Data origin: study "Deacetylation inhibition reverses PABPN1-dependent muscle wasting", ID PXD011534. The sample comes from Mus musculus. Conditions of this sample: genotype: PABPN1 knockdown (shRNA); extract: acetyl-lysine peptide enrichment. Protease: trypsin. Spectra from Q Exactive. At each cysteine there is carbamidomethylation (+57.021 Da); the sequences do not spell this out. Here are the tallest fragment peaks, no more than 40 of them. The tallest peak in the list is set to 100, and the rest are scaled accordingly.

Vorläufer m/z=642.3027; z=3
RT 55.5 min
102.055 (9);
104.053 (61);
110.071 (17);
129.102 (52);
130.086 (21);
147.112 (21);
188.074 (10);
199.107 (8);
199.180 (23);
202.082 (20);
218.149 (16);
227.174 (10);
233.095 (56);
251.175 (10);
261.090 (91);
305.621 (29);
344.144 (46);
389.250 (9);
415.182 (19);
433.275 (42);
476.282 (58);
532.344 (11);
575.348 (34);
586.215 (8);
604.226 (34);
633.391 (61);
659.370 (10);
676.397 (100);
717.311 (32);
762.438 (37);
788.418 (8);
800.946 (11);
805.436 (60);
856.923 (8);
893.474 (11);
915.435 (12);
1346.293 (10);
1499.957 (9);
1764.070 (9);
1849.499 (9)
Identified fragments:
m/z 102.055: imm. E
m/z 104.053: imm. M
m/z 129.102: y1-H2O
m/z 130.086: y1-NH3
m/z 147.112: y1
m/z 202.082: internal SN
m/z 218.149: y2
m/z 233.095: a2
m/z 261.090: b2
m/z 344.144: internal IDD
m/z 389.250: y3
m/z 415.182: internal DDLA
m/z 476.282: y4
m/z 575.348: y5
m/z 586.215: b5-H2O
m/z 604.226: b5
m/z 659.370: y6-NH3
m/z 676.397: y6
m/z 717.311: b6
m/z 788.418: y7-NH3
m/z 805.436: y7
Likeliest peptide: MEIDDLASNMETVSK[Carbamyl]AK - 90%
PTMs: carbamylation on K15
Chemical formula: C78H133N21O31S2
Intensity explained: 70%
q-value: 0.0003
Taxon: Mus musculus
Residues the ladder does not order: M1-E2, I3-D5, A7-M10